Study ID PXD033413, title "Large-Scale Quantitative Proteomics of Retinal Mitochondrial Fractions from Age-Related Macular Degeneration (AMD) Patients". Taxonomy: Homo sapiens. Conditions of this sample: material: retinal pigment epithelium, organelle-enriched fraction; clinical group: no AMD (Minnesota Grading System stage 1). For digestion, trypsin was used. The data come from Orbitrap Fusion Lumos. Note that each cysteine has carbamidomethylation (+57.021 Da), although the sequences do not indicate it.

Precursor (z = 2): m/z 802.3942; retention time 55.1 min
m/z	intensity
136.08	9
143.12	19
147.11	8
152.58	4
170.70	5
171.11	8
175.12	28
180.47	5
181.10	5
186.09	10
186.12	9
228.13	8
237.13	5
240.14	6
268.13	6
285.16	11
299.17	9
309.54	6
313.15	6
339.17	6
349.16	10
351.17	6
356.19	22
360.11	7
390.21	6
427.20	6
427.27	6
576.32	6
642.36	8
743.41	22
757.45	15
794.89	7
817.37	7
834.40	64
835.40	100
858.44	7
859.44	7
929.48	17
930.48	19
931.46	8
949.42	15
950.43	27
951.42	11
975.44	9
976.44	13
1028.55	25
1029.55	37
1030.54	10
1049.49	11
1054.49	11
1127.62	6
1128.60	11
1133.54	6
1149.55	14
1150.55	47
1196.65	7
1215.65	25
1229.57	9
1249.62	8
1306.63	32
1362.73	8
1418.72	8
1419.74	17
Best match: AVQGVTVDPYFHDR (99%)
Monoisotopic mass: 1602.7791 Da
Intensity explained: 26%
Protein: GATOR2 complex protein MIOS (MIOS, Q9NXC5)
Species: Homo sapiens
Observed mass: 1602.774 Da
Stretches of unproven order: A1-V2, T6-V7, P9-Y10, H12-D13
Interpreted peaks: 136.08 [immonium Y]; 143.12 [a2]; 171.11 [b2]; 175.12 [y1]; 285.16 [internal VQG]; 299.17 [b3]; 339.17 [b4-NH3]; 356.19 [b4]; 427.20 [y3]; 817.37 [y6-NH3]; 834.40 [y6]; 949.42 [y7]; 1030.54 [b10]; 1149.55 [y9]